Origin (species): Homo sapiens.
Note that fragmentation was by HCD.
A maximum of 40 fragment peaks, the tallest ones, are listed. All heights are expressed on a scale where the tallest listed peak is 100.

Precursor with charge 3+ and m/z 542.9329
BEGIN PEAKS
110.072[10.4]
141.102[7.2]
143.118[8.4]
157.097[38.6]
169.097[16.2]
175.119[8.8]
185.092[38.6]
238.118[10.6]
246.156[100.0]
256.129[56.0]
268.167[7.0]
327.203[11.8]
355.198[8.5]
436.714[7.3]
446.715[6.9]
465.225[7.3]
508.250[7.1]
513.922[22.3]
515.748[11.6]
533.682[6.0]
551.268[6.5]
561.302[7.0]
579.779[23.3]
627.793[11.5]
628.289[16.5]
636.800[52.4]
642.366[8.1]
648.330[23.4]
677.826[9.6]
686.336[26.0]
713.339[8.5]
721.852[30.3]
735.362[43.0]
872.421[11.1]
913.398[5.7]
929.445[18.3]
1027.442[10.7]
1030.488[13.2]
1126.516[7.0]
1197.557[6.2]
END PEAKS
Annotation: 246.156 y2 | 256.129 b3 | 636.800 y13(2+) | 735.362 y7 | 157.097 a2 | 185.092 b2 | 721.852 y15(2+) | 686.336 y14(2+) | 648.330 y6 | 579.779 y12(2+) | 513.922 y16(3+) | 929.445 y9 | 628.289 y13-17(2+) | 169.097 int. PA | 1030.488 y10 | 327.203 a4 | 515.748 y10(2+) | 627.793 y13-18(2+) | 872.421 y8 | 238.118 b3-18 | 110.072 imm H | 677.826 y14-17(2+) | 175.119 y1 | 713.339 y15-17(2+) | 355.198 b4 | 436.714 y8(2+) | 465.225 y9(2+) | 141.102 int. PA-28 | 508.250 b6-18 | 268.167 int. PAV | 561.302 y5 | 446.715 b10(2+) | 551.268 y11(2+)
Possible identities:
1. SPAVNGATGHSSSLDAR: very high, 99%
Modified residues: none
Theoretical neutral mass: 1625.7758 Da
Mass error: +0.7 ppm
Source protein: Bcl-2-like protein 1 (BCL2L1, Q07817)
Protein positions: 62-78
Observed mass: 1625.777 Da
Order not fixed by the main ion series: S13-D15